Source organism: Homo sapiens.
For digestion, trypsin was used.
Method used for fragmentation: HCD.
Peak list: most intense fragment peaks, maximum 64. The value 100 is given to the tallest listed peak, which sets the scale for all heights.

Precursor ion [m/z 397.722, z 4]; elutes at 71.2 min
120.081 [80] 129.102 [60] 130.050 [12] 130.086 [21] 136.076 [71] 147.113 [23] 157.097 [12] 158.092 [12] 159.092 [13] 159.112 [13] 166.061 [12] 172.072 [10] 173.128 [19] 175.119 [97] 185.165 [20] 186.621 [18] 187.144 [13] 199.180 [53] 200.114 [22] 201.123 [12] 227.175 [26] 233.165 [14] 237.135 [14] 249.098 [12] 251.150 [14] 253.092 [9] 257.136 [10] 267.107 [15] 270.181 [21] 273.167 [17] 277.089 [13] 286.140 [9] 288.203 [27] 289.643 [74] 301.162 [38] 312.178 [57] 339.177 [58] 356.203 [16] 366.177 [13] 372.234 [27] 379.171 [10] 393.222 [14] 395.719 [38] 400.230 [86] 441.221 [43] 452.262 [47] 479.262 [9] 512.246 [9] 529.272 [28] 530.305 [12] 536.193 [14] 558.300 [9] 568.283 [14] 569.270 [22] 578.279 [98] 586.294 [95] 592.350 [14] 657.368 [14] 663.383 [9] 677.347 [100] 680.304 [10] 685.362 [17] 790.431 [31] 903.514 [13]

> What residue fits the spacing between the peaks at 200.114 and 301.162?
A difference of 101.048 is observed; it matches threonine (T), residue mass 101.048.

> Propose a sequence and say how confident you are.
[+43.0058]-RTVEGVLIVHEHR
Confidence in the match: high, 99%

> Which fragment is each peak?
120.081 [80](?) 129.102 [60](int(GV-CO)) 130.050 [12](?) 130.086 [21](?) 136.076 [71](?) 147.113 [23](?) 157.097 [12](int(GV)) 158.092 [12](y1-NH3+) 159.092 [13](?) 159.112 [13](?) 166.061 [12](?) 172.072 [10](?) 173.128 [19](int(TV-CO)) 175.119 [97](y1+) 185.165 [20](?) 186.621 [18](?) 187.144 [13](?) 199.180 [53](int(LI-CO)) 200.114 [22](b1+) 201.123 [12](int(TV)) 227.175 [26](int(LI)) 233.165 [14](?) 237.135 [14](int(VH)) 249.098 [12](int(HE-H2O)) 251.150 [14](?) 253.092 [9](?) 257.136 [10](?) 267.107 [15](int(HE)) 270.181 [21](int(GVL)) 273.167 [17](a2+) 277.089 [13](?) 286.140 [9](int(VEG)) 288.203 [27](?) 289.643 [74](y4++) 301.162 [38](b2+) 312.178 [57](y2+) 339.177 [58](y5++) 356.203 [16](?) 366.177 [13](int(VHE)) 372.234 [27](a3+) 379.171 [10](?) 393.222 [14](p-H2O++++) 395.719 [38](y6++) 400.230 [86](b3+) 441.221 [43](y3+) 452.262 [47](y7++) 479.262 [9](int(IVHE)) 512.246 [9](b4-NH3+) 529.272 [28](b4+) 530.305 [12](y9++) 536.193 [14](?) 558.300 [9](a5+) 568.283 [14](b5-H2O+) 569.270 [22](b5-NH3+) 578.279 [98](y4+) 586.294 [95](b5+) 592.350 [14](?) 657.368 [14](a6+) 663.383 [9](?) 677.347 [100](y5+) 680.304 [10](?) 685.362 [17](b6+) 790.431 [31](y6+) 903.514 [13](y7+)

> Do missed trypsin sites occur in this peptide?
Cleavage did not occur after R1; the total is 1.